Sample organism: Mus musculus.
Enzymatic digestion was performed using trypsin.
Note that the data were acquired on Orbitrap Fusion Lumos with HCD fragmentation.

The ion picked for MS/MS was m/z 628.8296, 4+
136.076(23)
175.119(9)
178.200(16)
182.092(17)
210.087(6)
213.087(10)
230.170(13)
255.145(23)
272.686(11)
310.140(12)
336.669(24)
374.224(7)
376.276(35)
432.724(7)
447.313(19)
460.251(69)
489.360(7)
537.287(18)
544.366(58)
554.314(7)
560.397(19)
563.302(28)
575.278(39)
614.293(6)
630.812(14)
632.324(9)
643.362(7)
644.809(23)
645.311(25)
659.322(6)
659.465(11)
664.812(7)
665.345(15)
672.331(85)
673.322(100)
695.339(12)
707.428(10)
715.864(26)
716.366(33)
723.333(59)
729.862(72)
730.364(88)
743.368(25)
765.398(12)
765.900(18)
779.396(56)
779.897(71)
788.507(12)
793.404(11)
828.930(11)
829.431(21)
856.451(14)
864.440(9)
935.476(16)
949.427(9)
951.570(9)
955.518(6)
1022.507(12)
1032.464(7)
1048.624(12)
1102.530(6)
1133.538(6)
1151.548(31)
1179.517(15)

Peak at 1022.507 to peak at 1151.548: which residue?
The spacing comes out at 129.041. That corresponds to glutamate (E), residue mass 129.043.

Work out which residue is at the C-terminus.
Arginine (R).

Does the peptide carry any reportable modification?
Yes, it is modified: a TMT 6/10/11-plex tag on the N-terminus.

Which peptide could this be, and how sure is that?
[+229.1629]-SGYQQAASEHGLVVIAPDTSPR, 99%

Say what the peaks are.
136.076 [immonium Y], 175.119 [y1], 213.087 [int PD], 230.170 [intact tag], 255.145 [y2-NH3], 336.669 [y6²⁺], 374.224 [b2], 460.251 [y4], 537.287 [b3], 575.278 [y5], 644.809 [b10²⁺], 645.311 [b10²⁺+i], 664.812 [b11-NH3²⁺], 665.345 [b4], 672.331 [y6], 673.322 [b11²⁺], 729.862 [b12²⁺], 730.364 [b12²⁺+i], 743.368 [y7], 779.396 [b13²⁺], 779.897 [b13²⁺+i], 793.404 [b5], 828.930 [b14²⁺], 829.431 [b14²⁺+i], 856.451 [y8], 864.440 [b6], 935.476 [b7], 955.518 [y9], 1022.507 [b8], 1133.538 [b9-H2O], 1151.548 [b9]